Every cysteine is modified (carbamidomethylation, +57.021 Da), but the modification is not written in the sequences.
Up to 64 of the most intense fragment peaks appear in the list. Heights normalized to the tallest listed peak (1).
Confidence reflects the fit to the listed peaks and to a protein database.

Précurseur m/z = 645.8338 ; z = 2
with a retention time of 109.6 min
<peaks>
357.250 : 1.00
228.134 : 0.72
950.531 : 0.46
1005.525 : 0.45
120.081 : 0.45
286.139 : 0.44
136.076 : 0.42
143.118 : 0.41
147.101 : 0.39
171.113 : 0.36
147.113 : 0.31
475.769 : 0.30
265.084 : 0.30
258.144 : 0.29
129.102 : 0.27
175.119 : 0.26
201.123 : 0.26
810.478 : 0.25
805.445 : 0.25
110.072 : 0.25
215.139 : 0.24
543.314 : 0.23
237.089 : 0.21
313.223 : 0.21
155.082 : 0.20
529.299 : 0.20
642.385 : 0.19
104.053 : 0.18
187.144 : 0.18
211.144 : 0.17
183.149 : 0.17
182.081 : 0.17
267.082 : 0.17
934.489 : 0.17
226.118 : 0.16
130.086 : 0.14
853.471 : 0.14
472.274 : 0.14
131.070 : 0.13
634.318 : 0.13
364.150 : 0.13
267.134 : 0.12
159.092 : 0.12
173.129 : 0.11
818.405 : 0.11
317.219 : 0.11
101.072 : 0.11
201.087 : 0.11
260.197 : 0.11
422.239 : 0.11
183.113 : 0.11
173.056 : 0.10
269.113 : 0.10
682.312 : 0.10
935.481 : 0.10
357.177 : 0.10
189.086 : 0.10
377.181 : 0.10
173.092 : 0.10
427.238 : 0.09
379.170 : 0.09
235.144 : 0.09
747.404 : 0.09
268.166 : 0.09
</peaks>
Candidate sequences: {"DGIAEYVADPLK": "99%"}
Chemical formula: C58H91N13O20 | Share of listed intensity explained: 34% | Species: Chlamydomonas reinhardtii | Precursor neutral mass: 1289.653 Da
Peaks accounted for:
129.102 → y1-H2O
130.086 → y1-NH3
136.076 → imm(Y)
147.113 → y1
173.056 → b2
258.144 → a3
260.197 → y2
286.139 → b3
357.177 → b4
357.250 → y3
364.150 → internal AEY
472.274 → y4
543.314 → y5
642.385 → y6
805.445 → y7
934.489 → y8
1005.525 → y9

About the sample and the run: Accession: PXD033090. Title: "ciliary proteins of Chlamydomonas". The material is from Chlamydomonas reinhardtii. Sample conditions: strain: 21gr (CC-1690, mt+); genotype: wild type; material: cilia. The sample was digested using trypsin. Instrument used: Q Exactive HF. Fragmentation used: HCD.